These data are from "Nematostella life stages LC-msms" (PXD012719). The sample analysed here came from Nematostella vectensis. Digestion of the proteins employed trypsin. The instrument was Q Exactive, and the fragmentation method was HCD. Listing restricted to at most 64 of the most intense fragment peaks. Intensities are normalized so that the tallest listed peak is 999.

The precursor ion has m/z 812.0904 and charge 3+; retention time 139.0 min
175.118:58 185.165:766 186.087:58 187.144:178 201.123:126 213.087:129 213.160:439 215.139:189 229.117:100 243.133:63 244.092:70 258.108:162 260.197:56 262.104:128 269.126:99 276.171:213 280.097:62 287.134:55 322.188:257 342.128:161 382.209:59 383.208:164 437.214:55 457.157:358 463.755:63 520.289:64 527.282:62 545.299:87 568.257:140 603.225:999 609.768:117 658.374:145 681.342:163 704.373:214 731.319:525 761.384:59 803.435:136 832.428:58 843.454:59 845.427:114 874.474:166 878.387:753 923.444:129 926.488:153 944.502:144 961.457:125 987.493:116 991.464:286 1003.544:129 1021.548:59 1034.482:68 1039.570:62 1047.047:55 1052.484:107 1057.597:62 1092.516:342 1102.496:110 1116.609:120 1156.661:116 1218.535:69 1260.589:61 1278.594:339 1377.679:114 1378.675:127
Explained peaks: 262.104 y2; 603.225 y5; 731.319 y6; 878.387 y7; 991.464 y8; 1092.516 y9; 1278.594 y10; 1377.679 y11; 213.160 b2; 545.299 b6; 658.374 b7; 843.454 b9; 944.502 b10; 1057.597 b11; 1156.661 b12; 244.092 y2-18; 1260.589 y10-18; 527.282 b6-18; 926.488 b10-18; 1039.570 b11-18; 185.165 a2; 186.087 GQ internal; 187.144 TI-28 internal; 201.123 IS internal; 213.087 PD internal; 215.139 TI internal; 269.126 GQT-18 internal; 276.171 FK internal; 287.134 GQT internal; 342.128 PDE internal; 457.157 PDED internal; 1378.675 y11 isotope
Call: VISSTGIGQTIVWTLFKPDEDQ
Match confidence: 99%
Formula: C110H172N26O36
Precursor error: +2.7 ppm
Intensity explained: 68%
Bond coverage: 13 of 21
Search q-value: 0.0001
Protein match: GTP cyclohydrolase 1 feedback regulatory protein (NEMVEDRAFT_v1g194136, A7SW52)
Taxon: Nematostella vectensis
Observed mass: 2433.249 Da
Residues the ladder does not order: V1-I2, S3-G6, G8-Q9, P18-E20, D21-Q22